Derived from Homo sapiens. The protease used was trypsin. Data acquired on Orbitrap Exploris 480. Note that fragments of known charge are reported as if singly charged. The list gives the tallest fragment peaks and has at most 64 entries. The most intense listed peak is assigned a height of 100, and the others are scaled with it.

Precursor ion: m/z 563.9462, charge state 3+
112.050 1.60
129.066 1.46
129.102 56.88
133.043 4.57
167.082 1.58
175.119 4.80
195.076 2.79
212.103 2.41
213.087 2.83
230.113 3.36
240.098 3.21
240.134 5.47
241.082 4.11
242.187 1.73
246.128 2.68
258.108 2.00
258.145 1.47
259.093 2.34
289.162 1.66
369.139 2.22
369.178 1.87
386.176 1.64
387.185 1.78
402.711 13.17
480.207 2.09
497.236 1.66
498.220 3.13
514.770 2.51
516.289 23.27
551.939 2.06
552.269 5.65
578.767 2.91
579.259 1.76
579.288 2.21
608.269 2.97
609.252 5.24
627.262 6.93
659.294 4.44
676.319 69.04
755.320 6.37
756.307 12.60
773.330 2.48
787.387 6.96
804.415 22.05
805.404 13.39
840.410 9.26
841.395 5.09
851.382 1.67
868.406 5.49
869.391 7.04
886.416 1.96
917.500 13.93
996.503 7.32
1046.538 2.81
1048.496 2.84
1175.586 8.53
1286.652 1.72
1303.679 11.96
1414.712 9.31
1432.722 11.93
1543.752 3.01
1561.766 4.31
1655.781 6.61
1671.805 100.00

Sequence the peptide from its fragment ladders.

The neutral mass calculated from the precursor m/z 563.9462 and charge 3+ is 1688.817 Da.

In the y series, reading runs from the C-terminus and begins at water plus a proton (19.018):
y1 175.119: +156.101 = R
y2 289.162: +114.043 = N
y4 516.289: +227.127 = a gap (could be A + R, or L/I + N, or Q + V, in either order)
y5 676.319: +160.030 = C(+57.02)
y6 804.415: +128.096 = K
y7 917.500: +113.085 = L/I
y8 1046.538: +129.038 = tentatively E
y9 1175.586: +129.048 = E
y10 1303.679: +128.093 = K
y11 1432.722: +129.043 = E
y12 1561.766: +129.044 = E
The whole peptide (MH+) lies 128.06 above the last y ion, matching Q

b series | from N-terminus | start H+ (1.007):
b2 258.108: +257.101 = a gap (could be A + W, or C(+57.02) + P, or E + Q, in either order)
b ion 773.330: +515.222 = an open gap
b ion 886.416: +113.086 = L/I

Combined: QEEKE<129.038>LKC[Carbamidomethyl]<227.127>NR. These steps give only the mass of each gap. L is written for L/I.

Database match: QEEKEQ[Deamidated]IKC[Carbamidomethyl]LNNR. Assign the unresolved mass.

129.038 Da is Q[Deamidated], whose residues add up to 129.043.
227.127 Da is LN, whose residues add up to 227.127.
The whole peptide comes to 1688.815 Da, against 1688.817 measured.

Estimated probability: 99%
Marked peaks: {"y1": 175.119, "y2": 289.162, "y4": 516.289, "y5": 676.319, "y6": 804.415, "y6²⁺": 402.711, "y7": 917.500, "y8": 1046.538, "y9": 1175.586, "y10": 1303.679, "y11": 1432.722, "y12": 1561.766, "b2": 258.108, "b6": 773.330, "b7": 886.416, "y3-NH3": 386.176, "y5-NH3": 659.294, "y6-NH3": 787.387, "y9-H2O²⁺": 579.288, "y10-NH3": 1286.652, "y11-H2O": 1414.712, "y12-H2O": 1543.752, "b2-H2O": 240.098, "b2-NH3": 241.082, "b3-H2O": 369.139, "b4-H2O": 497.236, "b4-NH3": 498.220, "b5-NH3": 627.262, "b6-H2O": 755.320, "b6-NH3": 756.307, "b7-H2O": 868.406, "b7-NH3": 869.391, "b8-H2O": 996.503, "b9-H2O²⁺": 578.767, "b9-NH3²⁺": 579.259, "a2": 230.113, "EK-H2O internal": 240.134, "IK internal": 242.187, "EK internal": 258.145, "EE internal": 259.093, "EEK-H2O internal": 369.178, "EEK internal": 387.185, "imm C(cam)": 133.043}